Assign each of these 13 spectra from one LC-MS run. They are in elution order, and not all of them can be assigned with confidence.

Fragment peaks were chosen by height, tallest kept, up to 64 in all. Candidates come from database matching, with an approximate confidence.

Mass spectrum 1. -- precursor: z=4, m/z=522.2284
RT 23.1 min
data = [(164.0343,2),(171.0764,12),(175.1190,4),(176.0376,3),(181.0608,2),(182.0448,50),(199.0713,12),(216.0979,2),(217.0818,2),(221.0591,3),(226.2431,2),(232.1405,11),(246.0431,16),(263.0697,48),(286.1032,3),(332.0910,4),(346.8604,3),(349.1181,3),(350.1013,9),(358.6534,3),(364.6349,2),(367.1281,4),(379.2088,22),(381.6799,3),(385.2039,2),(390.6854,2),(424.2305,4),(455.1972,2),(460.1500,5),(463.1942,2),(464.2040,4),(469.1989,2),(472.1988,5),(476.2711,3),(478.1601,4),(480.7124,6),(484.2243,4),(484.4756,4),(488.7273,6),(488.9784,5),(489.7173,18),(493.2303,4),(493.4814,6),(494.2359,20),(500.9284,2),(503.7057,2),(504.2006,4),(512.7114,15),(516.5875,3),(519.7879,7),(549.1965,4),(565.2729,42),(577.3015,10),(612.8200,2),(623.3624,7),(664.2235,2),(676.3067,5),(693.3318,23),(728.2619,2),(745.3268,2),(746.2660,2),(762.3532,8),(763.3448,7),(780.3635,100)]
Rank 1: EPHDSS[Phospho]EADSAEKPTHIR (prob. 0.35) or EPHDS[Phospho]SEADSAEKPTHIR (prob. 0.30)
Localization is not certain.
Observed mass: 2084.884 Da
Peaks accounted for for the first candidate: 175.1190 is y1, 346.8604 is y9+++, 385.2039 is y10+++, 476.2711 is y8++, 519.7879 is y9++, 577.3015 is y10++, 612.8200 is y11++, 623.3624 is y5

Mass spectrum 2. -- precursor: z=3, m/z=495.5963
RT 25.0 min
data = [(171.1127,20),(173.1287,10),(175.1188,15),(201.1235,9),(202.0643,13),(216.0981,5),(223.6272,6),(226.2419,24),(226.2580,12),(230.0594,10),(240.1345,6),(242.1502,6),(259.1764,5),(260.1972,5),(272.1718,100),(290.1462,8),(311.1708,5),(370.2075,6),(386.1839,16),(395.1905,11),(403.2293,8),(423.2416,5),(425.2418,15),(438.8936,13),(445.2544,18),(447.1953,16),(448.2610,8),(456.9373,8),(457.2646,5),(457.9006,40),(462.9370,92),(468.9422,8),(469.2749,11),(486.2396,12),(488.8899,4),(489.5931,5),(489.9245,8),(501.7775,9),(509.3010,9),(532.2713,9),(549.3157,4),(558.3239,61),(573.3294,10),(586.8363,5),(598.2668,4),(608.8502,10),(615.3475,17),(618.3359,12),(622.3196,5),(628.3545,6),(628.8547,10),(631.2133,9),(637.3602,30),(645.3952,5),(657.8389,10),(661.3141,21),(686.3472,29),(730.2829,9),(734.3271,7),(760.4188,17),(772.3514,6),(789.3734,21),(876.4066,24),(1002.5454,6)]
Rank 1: LGAQKPRPPTS[Phospho]PR (prob. 0.98)
Elemental formula: C61H106N21O20P
Observed mass: 1483.767 Da
Peaks accounted for: 171.1127 is b2, 175.1188 is y1, 242.1502 is b3, 272.1718 is y2, 370.2075 is b4, 438.8936 is y11+++, 445.2544 is y8-H3PO4++, 457.9006 is y12+++, 462.9370 is p-H3PO4+++, 489.5931 is p-H2O+++, 489.9245 is p-NH3+++, 509.3010 is y9-H3PO4++, 549.3157 is internal PRPPT, 558.3239 is b11-H3PO4++, 573.3294 is y10-H3PO4++, 608.8502 is y11-H3PO4++, 622.3196 is y10++, 637.3602 is y12-H3PO4++, 657.8389 is y11++, 686.3472 is y12++, 734.3271 is y6

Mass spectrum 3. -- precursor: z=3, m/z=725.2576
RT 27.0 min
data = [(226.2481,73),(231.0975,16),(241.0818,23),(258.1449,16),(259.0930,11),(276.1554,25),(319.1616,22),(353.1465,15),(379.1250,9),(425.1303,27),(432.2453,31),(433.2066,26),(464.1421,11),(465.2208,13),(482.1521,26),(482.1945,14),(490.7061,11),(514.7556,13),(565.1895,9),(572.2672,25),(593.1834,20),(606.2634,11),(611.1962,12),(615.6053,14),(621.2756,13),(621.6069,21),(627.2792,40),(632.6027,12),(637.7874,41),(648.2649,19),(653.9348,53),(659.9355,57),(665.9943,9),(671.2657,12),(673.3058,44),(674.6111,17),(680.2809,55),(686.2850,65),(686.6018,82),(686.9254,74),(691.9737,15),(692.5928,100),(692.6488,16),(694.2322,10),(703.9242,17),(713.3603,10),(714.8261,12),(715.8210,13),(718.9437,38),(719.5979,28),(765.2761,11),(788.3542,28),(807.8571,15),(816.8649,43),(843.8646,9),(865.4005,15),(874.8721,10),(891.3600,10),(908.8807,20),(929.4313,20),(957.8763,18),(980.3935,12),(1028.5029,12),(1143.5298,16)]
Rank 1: GSM[Oxidation]NS[Phospho]DRSFSS[Phospho]S[Phospho]KDIGDK (prob. 0.10) or GS[Phospho]M[Oxidation]NSDRSFSS[Phospho]S[Phospho]KDIGDK (prob. 0.10) or GSM[Oxidation]NS[Phospho]DRSFS[Phospho]SS[Phospho]KDIGDK (prob. 0.05) or GS[Phospho]M[Oxidation]NSDRSFS[Phospho]SS[Phospho]KDIGDK (prob. 0.05)
Localization is not certain.
Observed mass: 2172.751 Da
Peaks accounted for for the first candidate: 319.1616 is y3, 432.2453 is y4, 490.7061 is b9-H3PO4++, 692.5928 is p-H3PO4+++, 703.9242 is p-CH4SO+++, 980.3935 is b9-H3PO4

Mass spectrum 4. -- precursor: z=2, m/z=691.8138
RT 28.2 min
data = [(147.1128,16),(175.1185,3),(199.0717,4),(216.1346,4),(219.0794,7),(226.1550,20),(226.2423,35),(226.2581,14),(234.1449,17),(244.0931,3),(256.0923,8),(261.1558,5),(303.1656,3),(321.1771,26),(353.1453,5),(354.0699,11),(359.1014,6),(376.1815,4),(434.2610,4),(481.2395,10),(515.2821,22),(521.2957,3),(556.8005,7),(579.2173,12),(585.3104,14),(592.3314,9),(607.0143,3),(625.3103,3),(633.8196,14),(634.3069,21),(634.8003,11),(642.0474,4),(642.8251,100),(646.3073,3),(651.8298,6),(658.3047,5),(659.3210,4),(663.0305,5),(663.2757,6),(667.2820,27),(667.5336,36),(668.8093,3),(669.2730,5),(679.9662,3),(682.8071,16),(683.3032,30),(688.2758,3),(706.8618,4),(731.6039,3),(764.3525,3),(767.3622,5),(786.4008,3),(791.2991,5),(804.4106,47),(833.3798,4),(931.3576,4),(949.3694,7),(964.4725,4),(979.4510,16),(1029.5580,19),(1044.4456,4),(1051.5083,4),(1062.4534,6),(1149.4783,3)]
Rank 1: RPPC[Trioxidation]WNM[Oxidation]LSSK (prob. 0.80)
Observed mass: 1381.613 Da
Peaks accounted for: 147.1128 is y1, 216.1346 is y2-H2O, 234.1449 is y2, 303.1656 is y3-H2O, 321.1771 is y3, 434.2610 is y4, 682.8071 is p-H2O++, 683.3032 is p-NH3++, 931.3576 is b7-H2O, 949.3694 is b7, 1044.4456 is b8-H2O, 1062.4534 is b8, 1149.4783 is b9

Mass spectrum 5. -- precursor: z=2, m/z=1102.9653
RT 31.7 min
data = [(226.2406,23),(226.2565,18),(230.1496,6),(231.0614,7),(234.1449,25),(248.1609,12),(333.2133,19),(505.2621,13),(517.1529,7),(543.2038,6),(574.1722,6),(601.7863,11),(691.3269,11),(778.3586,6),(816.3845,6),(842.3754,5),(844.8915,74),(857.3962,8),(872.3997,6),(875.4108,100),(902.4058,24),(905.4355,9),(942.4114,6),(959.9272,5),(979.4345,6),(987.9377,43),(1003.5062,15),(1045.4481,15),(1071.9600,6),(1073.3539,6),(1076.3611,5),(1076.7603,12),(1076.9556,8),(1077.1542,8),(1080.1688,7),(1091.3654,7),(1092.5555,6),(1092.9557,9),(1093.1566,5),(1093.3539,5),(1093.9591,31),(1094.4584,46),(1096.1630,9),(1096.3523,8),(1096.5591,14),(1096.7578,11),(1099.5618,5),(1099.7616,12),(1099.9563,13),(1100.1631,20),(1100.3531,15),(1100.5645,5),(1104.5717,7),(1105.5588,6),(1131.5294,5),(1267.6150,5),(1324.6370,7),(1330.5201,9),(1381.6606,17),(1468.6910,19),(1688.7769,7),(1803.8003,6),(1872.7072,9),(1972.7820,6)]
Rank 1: DDGNN[Deamidated]GYSGGYTKPSGEGDVSK (prob. 0.99)
Elemental formula: C90H133N25O40
Observed mass: 2203.916 Da
Peaks accounted for: 230.1496 is internal TK, 231.0614 is b2, 234.1449 is y2, 333.2133 is y3, 505.2621 is y5, 517.1529 is b5, 543.2038 is internal PSGEGD, 574.1722 is b6, 691.3269 is y7, 778.3586 is y8, 816.3845 is y16++, 844.8915 is y17++, 857.3962 is y9-H2O, 875.4108 is y9, 902.4058 is y18++, 987.9377 is y20++, 1003.5062 is y10, 1045.4481 is y21++, 1093.9591 is p-H2O++, 1094.4584 is p-NH3++, 1267.6150 is y12, 1324.6370 is y13, 1330.5201 is b13, 1381.6606 is y14, 1468.6910 is y15, 1688.7769 is y17, 1803.8003 is y18, 1872.7072 is b19

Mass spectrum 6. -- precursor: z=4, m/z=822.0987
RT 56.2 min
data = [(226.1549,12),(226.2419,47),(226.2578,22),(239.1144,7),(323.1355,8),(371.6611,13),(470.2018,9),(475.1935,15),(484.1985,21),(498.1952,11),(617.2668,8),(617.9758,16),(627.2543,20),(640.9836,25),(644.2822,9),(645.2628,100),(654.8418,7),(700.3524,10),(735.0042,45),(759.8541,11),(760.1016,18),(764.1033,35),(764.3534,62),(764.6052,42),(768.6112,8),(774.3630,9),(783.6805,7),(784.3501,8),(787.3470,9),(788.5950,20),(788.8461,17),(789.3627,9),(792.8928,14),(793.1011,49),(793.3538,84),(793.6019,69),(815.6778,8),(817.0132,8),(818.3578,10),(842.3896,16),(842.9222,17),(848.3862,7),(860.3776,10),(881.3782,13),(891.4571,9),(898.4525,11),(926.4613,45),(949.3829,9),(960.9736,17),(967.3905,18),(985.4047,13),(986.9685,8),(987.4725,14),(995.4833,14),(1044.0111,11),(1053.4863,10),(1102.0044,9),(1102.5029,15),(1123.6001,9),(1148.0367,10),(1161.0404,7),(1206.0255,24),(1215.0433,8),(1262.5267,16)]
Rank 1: HTSN[Deamidated]GFPS[Phospho]SSPS[Phospho]SPAVM[Oxidation]EGQPKPTPPEETK (prob. 0.80)
Observed mass: 3284.366 Da
Peaks accounted for: 239.1144 is b2, 323.1355 is b6++, 371.6611 is b7++, 470.2018 is a5, 498.1952 is b5, 617.2668 is a6, 617.9758 is y17+++, 627.2543 is b6-H2O, 645.2628 is b6, 654.8418 is y12++, 700.3524 is y6, 735.0042 is y20+++, 898.4525 is y8, 926.4613 is y17++, 960.9736 is y18-H2O++, 985.4047 is b10-H3PO4, 1053.4863 is y19++, 1102.0044 is y20++, 1102.5029 is y20++ isotope, 1123.6001 is y10

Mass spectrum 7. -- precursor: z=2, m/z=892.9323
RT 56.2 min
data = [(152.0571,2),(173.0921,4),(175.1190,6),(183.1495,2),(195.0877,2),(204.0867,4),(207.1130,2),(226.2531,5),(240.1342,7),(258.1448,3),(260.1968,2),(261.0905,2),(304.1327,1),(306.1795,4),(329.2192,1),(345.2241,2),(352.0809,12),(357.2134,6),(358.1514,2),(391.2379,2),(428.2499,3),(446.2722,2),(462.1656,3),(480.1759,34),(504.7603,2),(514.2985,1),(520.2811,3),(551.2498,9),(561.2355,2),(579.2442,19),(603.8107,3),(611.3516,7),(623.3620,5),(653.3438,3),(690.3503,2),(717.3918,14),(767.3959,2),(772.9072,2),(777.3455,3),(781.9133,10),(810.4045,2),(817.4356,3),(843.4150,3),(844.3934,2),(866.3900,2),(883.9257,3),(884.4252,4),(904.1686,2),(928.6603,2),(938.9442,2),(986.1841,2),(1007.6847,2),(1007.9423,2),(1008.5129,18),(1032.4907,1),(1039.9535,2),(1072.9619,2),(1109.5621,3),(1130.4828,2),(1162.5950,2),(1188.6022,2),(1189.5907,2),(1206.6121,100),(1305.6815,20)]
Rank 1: C[Trioxidation]AEKVPTPTNSYTGIR (prob. 0.90)
Elemental formula: C74H121N21O28S
Observed mass: 1783.850 Da
Peaks accounted for: 175.1190 is y1, 240.1342 is internal EK-H2O, 258.1448 is internal EK, 345.2241 is y3, 352.0809 is b3, 357.2134 is internal EKV, 428.2499 is internal AEKV, 446.2722 is y4, 462.1656 is b4-H2O, 480.1759 is b4, 504.7603 is y9++, 551.2498 is a5, 561.2355 is b5-H2O, 579.2442 is b5, 603.8107 is y11++, 653.3438 is y12++, 717.3918 is y13++, 772.9072 is y14-H2O++, 777.3455 is b7, 781.9133 is y14++, 810.4045 is y7, 817.4356 is y15++, 883.9257 is p-H2O++, 884.4252 is p-H2O++ isotope, 1008.5129 is y9, 1109.5621 is y10, 1188.6022 is y11-H2O, 1189.5907 is y11-NH3, 1206.6121 is y11, 1305.6815 is y12

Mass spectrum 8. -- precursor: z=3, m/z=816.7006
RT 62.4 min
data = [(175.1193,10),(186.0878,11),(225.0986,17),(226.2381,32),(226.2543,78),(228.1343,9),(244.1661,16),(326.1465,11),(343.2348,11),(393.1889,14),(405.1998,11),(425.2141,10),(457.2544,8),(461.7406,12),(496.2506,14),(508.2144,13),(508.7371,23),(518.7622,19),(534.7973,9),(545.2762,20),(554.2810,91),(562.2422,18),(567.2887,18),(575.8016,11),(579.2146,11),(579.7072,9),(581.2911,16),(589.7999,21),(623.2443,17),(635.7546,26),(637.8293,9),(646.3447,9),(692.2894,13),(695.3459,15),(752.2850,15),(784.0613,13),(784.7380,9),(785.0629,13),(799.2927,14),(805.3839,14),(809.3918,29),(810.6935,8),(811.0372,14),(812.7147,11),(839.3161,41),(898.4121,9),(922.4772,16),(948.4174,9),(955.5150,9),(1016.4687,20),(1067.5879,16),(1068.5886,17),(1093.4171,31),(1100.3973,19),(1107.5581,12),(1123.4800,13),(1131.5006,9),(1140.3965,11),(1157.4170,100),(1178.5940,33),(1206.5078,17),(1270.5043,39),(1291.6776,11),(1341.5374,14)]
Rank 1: SHTVAAQGGINAALGNM[Oxidation]SEDDW[Dioxidation]R (prob. 0.90)
Elemental formula: C99H154N32O39S
Observed mass: 2447.080 Da
Peaks accounted for: 175.1193 is y1, 186.0878 is internal QG, 225.0986 is b2, 228.1343 is internal IN, 326.1465 is b3, 393.1889 is y2, 405.1998 is b9++, 425.2141 is b4, 461.7406 is b10++, 496.2506 is b5, 508.2144 is y3, 518.7622 is b11++, 545.2762 is b12-H2O++, 554.2810 is b12++, 567.2887 is b6, 579.2146 is y9++, 581.2911 is b13-NH3++, 589.7999 is b13++, 623.2443 is y4, 635.7546 is y10++, 637.8293 is b14-NH3++, 646.3447 is b14++, 695.3459 is b7, 752.2850 is y5, 809.3918 is b9, 810.6935 is p-H2O+++, 839.3161 is y6, 922.4772 is b10, 1093.4171 is y9-CH4SO, 1100.3973 is y8, 1107.5581 is b12, 1140.3965 is y9-NH3, 1157.4170 is y9, 1178.5940 is b13, 1206.5078 is y10-CH4SO, 1270.5043 is y10, 1291.6776 is b14, 1341.5374 is y11

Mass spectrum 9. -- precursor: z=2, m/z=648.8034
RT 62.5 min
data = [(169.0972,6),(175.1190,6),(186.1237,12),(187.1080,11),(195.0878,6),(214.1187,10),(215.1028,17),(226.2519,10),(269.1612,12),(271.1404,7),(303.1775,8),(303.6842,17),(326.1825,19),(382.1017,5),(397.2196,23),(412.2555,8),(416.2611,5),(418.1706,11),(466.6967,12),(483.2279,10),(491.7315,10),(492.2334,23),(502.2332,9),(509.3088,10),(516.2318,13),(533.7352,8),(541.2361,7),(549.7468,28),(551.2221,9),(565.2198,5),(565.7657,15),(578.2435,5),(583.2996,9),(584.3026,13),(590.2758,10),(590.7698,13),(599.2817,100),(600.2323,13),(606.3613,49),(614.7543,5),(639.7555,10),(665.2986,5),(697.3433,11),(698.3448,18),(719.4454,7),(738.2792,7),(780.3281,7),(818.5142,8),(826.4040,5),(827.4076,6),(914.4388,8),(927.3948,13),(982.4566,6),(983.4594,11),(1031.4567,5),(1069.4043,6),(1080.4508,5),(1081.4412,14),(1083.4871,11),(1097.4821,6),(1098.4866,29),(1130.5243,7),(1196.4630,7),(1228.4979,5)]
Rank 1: NVGVFN[Deamidated]GGDFNR (prob. 0.85)
Elemental formula: C56H81N17O19
Observed mass: 1295.592 Da
Peaks accounted for: 175.1190 is y1, 186.1237 is a2, 214.1187 is b2, 271.1404 is b3, 533.7352 is y10-NH3++, 665.2986 is y6, 780.3281 is y7, 927.3948 is y8, 1083.4871 is y10

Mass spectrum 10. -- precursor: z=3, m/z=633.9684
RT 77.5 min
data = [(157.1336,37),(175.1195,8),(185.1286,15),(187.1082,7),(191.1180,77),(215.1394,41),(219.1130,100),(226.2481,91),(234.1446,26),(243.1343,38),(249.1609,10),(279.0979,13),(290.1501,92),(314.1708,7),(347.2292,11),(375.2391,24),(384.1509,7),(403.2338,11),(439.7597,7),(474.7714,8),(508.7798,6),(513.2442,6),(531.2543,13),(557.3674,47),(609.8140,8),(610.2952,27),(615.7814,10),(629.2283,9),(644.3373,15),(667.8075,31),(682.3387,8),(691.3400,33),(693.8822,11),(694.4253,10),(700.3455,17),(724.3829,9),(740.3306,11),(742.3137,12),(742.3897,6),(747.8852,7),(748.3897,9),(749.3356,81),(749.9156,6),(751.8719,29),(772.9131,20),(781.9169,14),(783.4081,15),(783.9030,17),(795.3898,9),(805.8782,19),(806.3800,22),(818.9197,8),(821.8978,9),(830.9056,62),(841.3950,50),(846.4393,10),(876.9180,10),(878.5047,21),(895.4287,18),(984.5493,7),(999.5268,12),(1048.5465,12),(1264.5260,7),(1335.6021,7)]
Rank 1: FAAIYDSSS[Phospho]PSHPLLSK (prob. 0.55) or FAAIYDS[Phospho]SSPSHPLLSK (prob. 0.25) or FAAIYDSS[Phospho]SPSHPLLSK (prob. 0.15)
Localization is not certain.
Observed mass: 1898.883 Da
Peaks accounted for for the first candidate: 157.1336 is internal AI-CO, 185.1286 is internal AI, 191.1180 is a2, 219.1130 is b2, 234.1446 is y2, 279.0979 is internal YD, 290.1501 is b3, 347.2292 is y3, 375.2391 is a4, 403.2338 is b4, 439.7597 is y8++, 557.3674 is y5, 610.2952 is y11++, 667.8075 is y12++, 694.4253 is y6, 700.3455 is y13-H3PO4++, 740.3306 is y13-H2O++, 749.3356 is y13++, 805.8782 is y14++, 806.3800 is y14++ isotope, 841.3950 is y15++, 876.9180 is y16++, 878.5047 is y8

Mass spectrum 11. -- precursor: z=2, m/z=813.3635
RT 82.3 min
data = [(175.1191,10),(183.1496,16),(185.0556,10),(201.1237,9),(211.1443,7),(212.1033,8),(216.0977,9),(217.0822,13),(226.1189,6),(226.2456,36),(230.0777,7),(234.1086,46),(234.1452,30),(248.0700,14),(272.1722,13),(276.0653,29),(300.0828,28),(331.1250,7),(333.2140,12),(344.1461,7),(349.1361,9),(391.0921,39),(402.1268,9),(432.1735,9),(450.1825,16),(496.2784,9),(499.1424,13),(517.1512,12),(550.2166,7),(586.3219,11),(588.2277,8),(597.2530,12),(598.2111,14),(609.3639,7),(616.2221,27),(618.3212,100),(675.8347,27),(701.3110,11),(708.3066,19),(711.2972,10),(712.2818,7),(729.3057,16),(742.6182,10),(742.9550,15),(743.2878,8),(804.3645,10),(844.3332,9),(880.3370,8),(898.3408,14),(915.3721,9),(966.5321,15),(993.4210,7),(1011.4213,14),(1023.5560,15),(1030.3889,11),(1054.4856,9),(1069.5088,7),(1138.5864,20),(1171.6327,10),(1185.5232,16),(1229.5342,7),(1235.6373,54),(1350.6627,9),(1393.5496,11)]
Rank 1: N[Deamidated]C[Carbamidomethyl]DPDGPLM[Oxidation]LYVSK (prob. 0.99)
Elemental formula: C69H108N16O25S2
Observed mass: 1624.712 Da
Peaks accounted for: 234.1452 is y2, 248.0700 is a2, 276.0653 is b2, 333.2140 is y3, 391.0921 is b3, 496.2784 is y4, 586.3219 is y11-CH4SO++, 609.3639 is y5, 618.3212 is y11++, 675.8347 is y12++, 804.3645 is p-H2O++, 966.5321 is y8, 1023.5560 is y9, 1138.5864 is y10, 1171.6327 is y11-CH4SO, 1235.6373 is y11, 1350.6627 is y12

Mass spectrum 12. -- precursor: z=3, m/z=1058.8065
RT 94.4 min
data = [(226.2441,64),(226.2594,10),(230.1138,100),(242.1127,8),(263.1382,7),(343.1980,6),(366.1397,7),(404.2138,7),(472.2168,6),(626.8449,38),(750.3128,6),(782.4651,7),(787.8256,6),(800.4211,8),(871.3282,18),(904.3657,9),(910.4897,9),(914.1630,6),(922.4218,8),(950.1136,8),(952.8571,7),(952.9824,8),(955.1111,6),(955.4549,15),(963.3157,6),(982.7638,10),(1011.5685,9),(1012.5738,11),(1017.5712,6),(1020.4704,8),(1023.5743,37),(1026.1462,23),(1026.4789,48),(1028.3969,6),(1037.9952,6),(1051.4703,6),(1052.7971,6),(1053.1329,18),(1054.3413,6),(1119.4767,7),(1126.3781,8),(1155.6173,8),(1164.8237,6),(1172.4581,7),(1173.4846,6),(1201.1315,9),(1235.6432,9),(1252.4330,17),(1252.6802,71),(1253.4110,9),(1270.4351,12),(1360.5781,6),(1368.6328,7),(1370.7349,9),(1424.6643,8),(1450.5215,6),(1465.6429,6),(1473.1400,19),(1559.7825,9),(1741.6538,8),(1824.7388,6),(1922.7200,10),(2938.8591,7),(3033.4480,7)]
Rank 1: SGS[Phospho]PNSHTDYGSPTFGSYPGSPLAHHLLPN (prob. 0.55) or SGSPNS[Phospho]HTDYGSPTFGSYPGSPLAHHLLPN (prob. 0.20) or S[Phospho]GSPNSHTDYGSPTFGSYPGSPLAHHLLPN (prob. 0.10)
Localization is not certain.
Observed mass: 3173.398 Da
Peaks accounted for for the first candidate: 230.1138 is y2, 242.1127 is internal GSP, 343.1980 is y3, 626.8449 is y12++, 750.3128 is b8-H3PO4, 787.8256 is b16-H3PO4++, 871.3282 is b17-H2O++, 952.8571 is b18-H2O++, 952.9824 is y18++, 955.1111 is y27+++, 963.3157 is b9, 1011.5685 is y9, 1026.1462 is p-H3PO4+++, 1026.4789 is p-H3PO4+++ isotope, 1028.3969 is b10-H3PO4, 1052.7971 is p-H2O+++, 1053.1329 is p-NH3+++, 1126.3781 is b10, 1155.6173 is y11, 1172.4581 is b12-H3PO4, 1235.6432 is y12-NH3, 1252.4330 is b12-H2O, 1252.6802 is y12, 1253.4110 is b12-NH3, 1270.4351 is b12, 1450.5215 is b14-H2O, 1473.1400 is b28++, 1559.7825 is y15, 1741.6538 is b17-H2O, 1824.7388 is b18-H3PO4, 1922.7200 is b18

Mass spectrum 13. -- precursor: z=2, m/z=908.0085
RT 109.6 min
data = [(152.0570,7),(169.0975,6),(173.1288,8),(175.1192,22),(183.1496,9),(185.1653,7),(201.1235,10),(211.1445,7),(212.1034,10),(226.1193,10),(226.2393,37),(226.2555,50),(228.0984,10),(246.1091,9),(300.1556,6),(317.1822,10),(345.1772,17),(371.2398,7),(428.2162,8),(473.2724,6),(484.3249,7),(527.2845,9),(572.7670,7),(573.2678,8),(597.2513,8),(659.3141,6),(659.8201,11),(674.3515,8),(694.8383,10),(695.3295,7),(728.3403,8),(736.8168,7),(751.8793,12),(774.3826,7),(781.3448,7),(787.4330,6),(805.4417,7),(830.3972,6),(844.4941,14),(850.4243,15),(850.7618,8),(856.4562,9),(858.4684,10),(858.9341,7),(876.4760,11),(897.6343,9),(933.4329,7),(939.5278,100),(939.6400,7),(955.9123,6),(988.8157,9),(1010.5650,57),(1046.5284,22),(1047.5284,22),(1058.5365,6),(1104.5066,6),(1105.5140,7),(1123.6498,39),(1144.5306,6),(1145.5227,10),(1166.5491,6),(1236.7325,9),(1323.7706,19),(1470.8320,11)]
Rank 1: SSAVFSLLAPIGEATPVR (prob. 0.99)
Elemental formula: C82H135N21O25
Observed mass: 1814.002 Da
Peaks accounted for: 169.0975 is internal AP, 173.1288 is internal SL-CO, 175.1192 is y1, 183.1496 is internal PI-CO, 201.1235 is internal SL, 211.1445 is internal PI, 228.0984 is b3-H2O, 246.1091 is b3, 300.1556 is internal IGE, 317.1822 is a4, 345.1772 is b4, 371.2398 is y3, 674.3515 is b7-H2O, 787.4330 is b8-H2O, 805.4417 is b8, 858.4684 is b9-H2O, 876.4760 is b9, 939.5278 is y9, 1010.5650 is y10, 1123.6498 is y11, 1236.7325 is y12, 1323.7706 is y13, 1470.8320 is y14

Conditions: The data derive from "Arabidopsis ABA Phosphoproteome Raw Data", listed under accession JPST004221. Sample organism: Arabidopsis thaliana. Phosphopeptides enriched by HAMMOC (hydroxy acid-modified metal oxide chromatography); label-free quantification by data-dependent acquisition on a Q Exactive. Experimental condition: strain: Col-0; genotype: wild type; material: shoot; treatment: abscisic acid (ABA); dose: 50 µM; time: 90 min; extract: phosphopeptide enrichment (HAMMOC). Cleavage enzyme: trypsin. Fragmentation by HCD; spectra measured on Q Exactive.